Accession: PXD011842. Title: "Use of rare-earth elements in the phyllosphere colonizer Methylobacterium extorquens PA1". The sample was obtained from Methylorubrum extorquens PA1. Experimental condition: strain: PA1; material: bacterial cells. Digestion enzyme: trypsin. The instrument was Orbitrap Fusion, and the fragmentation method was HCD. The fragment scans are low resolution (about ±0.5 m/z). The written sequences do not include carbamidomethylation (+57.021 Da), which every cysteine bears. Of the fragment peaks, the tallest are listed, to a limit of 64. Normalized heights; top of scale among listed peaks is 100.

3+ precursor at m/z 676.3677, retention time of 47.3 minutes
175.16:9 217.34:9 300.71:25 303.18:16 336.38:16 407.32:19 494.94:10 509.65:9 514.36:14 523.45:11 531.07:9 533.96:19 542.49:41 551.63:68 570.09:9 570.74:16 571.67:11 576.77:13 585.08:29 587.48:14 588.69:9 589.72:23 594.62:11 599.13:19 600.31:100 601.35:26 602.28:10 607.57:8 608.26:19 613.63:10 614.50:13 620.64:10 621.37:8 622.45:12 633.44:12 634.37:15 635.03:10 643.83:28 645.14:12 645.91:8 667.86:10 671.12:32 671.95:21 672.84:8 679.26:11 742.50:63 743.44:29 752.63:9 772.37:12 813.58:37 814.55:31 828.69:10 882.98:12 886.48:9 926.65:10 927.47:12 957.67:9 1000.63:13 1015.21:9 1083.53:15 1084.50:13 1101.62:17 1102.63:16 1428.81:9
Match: AADRLSGTLDTLAAAPAEKR 0.99
Calculated monoisotopic mass: 2026.0807 Da
Error: +0.3 ppm
Matched intensity: 58%
Stretches of unproven order: A1-T8, L9-D10, P16-E18
Assigned peaks:
  175.16 y1
  300.71 y5++
  303.18 y2
  336.38 b7++ or y6++
  407.32 y8++
  514.36 y10++
  542.49 b11-H2O++
  551.63 b11++
  600.31 y5
  601.35 y5 iso1
  608.26 b12++
  634.37 b13-H2O++
  643.83 b13++
  671.12 y6 or b7
  679.26 y13++ or b14++
  742.50 y7
  743.44 y7 iso1
  772.37 b8
  813.58 y8
  926.65 y9
  927.47 b19++
  1000.63 b10
  1083.53 b11-H2O
  1084.50 b11-H2O iso1
  1101.62 b11